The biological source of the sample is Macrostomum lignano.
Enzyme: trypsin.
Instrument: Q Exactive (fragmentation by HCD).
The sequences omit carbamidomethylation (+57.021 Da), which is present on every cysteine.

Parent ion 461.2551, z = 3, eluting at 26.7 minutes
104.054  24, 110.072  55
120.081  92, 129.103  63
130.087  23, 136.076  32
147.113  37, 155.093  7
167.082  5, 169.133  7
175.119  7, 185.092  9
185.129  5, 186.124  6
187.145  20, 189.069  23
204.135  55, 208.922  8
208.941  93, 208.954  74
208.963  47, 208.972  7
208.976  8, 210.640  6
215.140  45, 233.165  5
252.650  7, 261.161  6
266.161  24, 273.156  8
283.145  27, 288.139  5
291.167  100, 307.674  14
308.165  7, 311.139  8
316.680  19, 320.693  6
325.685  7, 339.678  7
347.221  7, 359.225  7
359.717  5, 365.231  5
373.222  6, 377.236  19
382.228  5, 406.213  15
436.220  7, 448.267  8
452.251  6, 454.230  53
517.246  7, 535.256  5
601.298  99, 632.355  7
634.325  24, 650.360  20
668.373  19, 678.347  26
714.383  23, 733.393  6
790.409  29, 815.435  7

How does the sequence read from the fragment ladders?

For precursor m/z 461.2551 and charge 3+: neutral mass 1380.743 Da.

From a start of water plus a proton (19.018), the y ions read from the C-terminal end:
y1 147.113: +128.095 = K
y2 204.135: +57.022 = G
y3 291.167: +87.032 = S
y4 454.230: +163.063 = Y
y5 601.298: +147.068 = F
y6 714.383: +113.085 = L/I
y7 815.435: +101.052 = T
The gap from the last y ion to the whole peptide (MH+) is 566.32, which corresponds to a gap, not read here

b series (read from the N-terminus; start 1.007, a proton):
b2 266.161: +265.154 = tentatively H + K, order unknown
b3 365.231: +99.070 = V
b ion 668.373: +303.142 = tentatively M(+15.99) + R, order unknown

Joining the ladders at b 365.231 and y 815.435: 202.09 = tentatively A + M, or T + T, order unknown

The steps fix [265.154]V[202.09]TLFYSGK, where a mass stands for residues that they leave open. Read L as L or I.

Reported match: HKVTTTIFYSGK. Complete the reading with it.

265.154: HK, 265.154 by calculation
202.09: TT, 202.095 by calculation
Total: 1380.740 Da calculated, 1380.743 Da from the precursor.

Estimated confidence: secure, 99%
Peak identities: 291.167: y3, 601.298: y5, 120.081: imm F, 129.103: y1-H2O, 110.072: imm H, 204.135: y2, 454.230: y4, 215.140: internal TI, 147.113: y1, 136.076: imm Y, 283.145: internal FY-CO, 266.161: b2, 130.087: y1-NH3, 714.383: y6, 650.360: b6-H2O, 187.145: internal TI-CO, 668.373: b6, 448.267: b4-H2O, 273.156: y3-H2O, 311.139: internal FY, 436.220: y4-H2O, 815.435: y7, 325.685: b6-H2O^2, 347.221: b3-H2O, 186.124: y2-H2O, 261.161: internal IF, 365.231: b3, 382.228: b7-H2O^2, 233.165: internal IF-CO